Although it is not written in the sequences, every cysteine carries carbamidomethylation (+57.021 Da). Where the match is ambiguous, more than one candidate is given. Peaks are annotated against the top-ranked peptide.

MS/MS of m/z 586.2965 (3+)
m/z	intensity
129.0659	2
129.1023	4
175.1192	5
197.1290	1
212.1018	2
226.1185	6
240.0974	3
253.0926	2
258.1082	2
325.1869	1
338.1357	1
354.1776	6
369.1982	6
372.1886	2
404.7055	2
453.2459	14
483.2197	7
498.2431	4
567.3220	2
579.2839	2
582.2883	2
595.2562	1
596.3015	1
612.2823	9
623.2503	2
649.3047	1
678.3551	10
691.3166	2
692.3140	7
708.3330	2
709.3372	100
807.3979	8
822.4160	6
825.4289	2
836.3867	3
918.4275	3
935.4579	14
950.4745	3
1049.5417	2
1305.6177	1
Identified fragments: 175.1192 y1 +R; 369.1982 y3 +GH; 498.2431 y4 +E; 612.2823 y5 +N; 709.3372 y6 +P; 822.4160 y7 +I; 950.4745 y8 +Q; 197.1290 b2 +VP; 325.1869 b3 +Q; 453.2459 b4 +Q; 678.3551 b6 +PQ; 807.3979 b7 +E; 935.4579 b8 +Q; 595.2562 y5-NH3; 691.3166 y6-H2O; 692.3140 y6-NH3; 708.3330 y12-NH3++; 918.4275 b8-NH3; 212.1018 int. PN; 226.1185 int. PQ; 240.0974 int. QE-H2O; 258.1082 int. QE; 354.1776 int. PQQ; 483.2197 int. QPQE; 579.2839 int. PQQPQ; 596.3015 int. PQEQI
Suggested sequence: VPQQPQEQIPNEGHR
Certainty: firm
Mods: none; Formula: C74H117N25O25; Mass error: +1.4 ppm; Matched intensity: 89%; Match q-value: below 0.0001; Protein: Glycosyltransferase family 28 N-terminal domain-containing protein (SMACR_05173, A0A8S8ZVY4); Precursor neutral mass: 1755.868 Da; Residues whose order the peaks leave open: V1-P2, P5-Q6, G13-H14

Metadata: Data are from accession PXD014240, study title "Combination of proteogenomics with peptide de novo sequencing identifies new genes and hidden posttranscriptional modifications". The sample analysed here came from Sordaria macrospora. enzyme=trypsin.